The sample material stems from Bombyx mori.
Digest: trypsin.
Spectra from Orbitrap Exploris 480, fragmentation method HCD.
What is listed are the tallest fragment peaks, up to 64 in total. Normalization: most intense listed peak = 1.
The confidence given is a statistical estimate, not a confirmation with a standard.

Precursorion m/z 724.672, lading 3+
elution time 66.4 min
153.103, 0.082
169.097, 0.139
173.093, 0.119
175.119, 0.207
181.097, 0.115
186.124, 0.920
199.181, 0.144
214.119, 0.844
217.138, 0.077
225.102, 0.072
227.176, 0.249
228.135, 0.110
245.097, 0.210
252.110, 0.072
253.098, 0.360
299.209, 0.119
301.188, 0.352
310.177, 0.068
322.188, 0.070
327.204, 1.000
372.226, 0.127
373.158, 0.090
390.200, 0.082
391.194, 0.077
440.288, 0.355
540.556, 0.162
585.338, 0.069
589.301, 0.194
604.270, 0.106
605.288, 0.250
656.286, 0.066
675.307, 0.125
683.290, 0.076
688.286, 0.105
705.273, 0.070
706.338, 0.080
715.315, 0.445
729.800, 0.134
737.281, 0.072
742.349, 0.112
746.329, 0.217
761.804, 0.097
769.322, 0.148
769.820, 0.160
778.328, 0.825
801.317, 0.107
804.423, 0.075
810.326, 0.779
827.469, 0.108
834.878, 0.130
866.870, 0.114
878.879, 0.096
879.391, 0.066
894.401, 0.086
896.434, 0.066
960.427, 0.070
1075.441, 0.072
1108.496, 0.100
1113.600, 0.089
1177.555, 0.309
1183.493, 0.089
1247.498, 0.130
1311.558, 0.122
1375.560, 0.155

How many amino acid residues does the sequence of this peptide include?
20 residues.

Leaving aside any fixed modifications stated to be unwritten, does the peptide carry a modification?
Yes. Modification(s): oxidation on M7 and oxidation on M13.

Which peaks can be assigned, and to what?
390.200 y3 +NEK
605.288 y5 +SQ
742.349 y6 +H
960.427 y8 +M[+15.9949]A
1075.441 y9 +D
1247.498 y11 +GD
1375.560 y13 +GA
688.286 y13 2+
761.804 y14 2+ +M[+15.9949]
810.326 y15 2+ +P
866.870 y16 2+ +L
214.119 b2 +NV
327.204 b3 +L
440.288 b4 +L
1311.558 y13-CH4SO
656.286 y13-CH4SO 2+
729.800 y14-CH4SO 2+
778.328 y15-CH4SO 2+
801.317 y15-H2O 2+
310.177 b3-NH3
186.124 a2
299.209 a3
199.181 int. LL-CO
227.176 int. LL
245.097 int. PM[+15.9949]

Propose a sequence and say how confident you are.
1. NVLLLPM[+15.9949]GAGDDM[+15.9949]AHSQNEK	0.99
Probable co-eluting peptide: NHKEEMSQLTGQNSGDVNVEINVAPGK [z=4] - b2 252.110, y3 301.188, y4 372.226, y6 585.338, y8 827.469